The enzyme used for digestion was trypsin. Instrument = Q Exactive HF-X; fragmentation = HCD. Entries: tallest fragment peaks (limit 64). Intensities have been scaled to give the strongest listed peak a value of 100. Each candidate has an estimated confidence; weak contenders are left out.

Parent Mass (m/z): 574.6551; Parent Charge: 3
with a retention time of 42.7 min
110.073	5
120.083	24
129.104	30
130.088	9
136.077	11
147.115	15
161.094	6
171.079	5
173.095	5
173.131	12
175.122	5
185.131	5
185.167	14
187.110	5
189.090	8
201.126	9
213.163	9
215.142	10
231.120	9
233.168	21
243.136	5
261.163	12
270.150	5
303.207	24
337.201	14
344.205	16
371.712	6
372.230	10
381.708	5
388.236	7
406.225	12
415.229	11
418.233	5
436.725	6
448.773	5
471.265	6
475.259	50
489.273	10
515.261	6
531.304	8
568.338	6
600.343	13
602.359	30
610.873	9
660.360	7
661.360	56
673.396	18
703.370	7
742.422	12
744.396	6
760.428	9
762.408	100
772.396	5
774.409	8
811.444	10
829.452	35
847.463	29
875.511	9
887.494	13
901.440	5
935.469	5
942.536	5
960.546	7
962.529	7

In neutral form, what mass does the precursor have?
Taking the proton mass 1.00728 off the m/z and then multiplying by 3 gives 1720.943 Da.

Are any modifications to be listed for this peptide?
None to report.

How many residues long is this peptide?
18 residues.

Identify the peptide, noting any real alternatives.
KATSTLASSITSVGDGVK (prob. 99%)

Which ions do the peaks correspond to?
129.104 is y_1-H2O | 130.088 is y_1-NH3 | 147.115 is y_1 | 161.094 is int. TS-CO | 171.079 is int. TS-H2O | 173.095 is int. AT | 173.131 is int. SI-CO | 185.131 is int. LA | 187.110 is int. SV | 189.090 is int. TS | 201.126 is int. SI | 215.142 is int. TL | 303.207 is y_3 | 337.201 is b_7++ | 371.712 is b_8-H2O++ | 381.708 is y_8++ | 415.229 is b_9-H2O++ | 418.233 is y_4 | 471.265 is b_5-H2O | 475.259 is y_5 | 489.273 is b_5 | 531.304 is b_11++ | 602.359 is b_6 | 661.360 is y_7 | 673.396 is b_7 | 742.422 is b_8-H2O | 744.396 is y_8-H2O | 760.428 is b_8 | 762.408 is y_8 | 829.452 is b_9-H2O | 847.463 is b_9 | 942.536 is b_10-H2O | 960.546 is b_10 | 962.529 is y_10
Looks chimeric with: FILATTEPQK (2+), giving 261.163 is b_2 | 372.230 is y_3 | 703.370 is y_6 | 774.409 is y_7 | 887.494 is y_8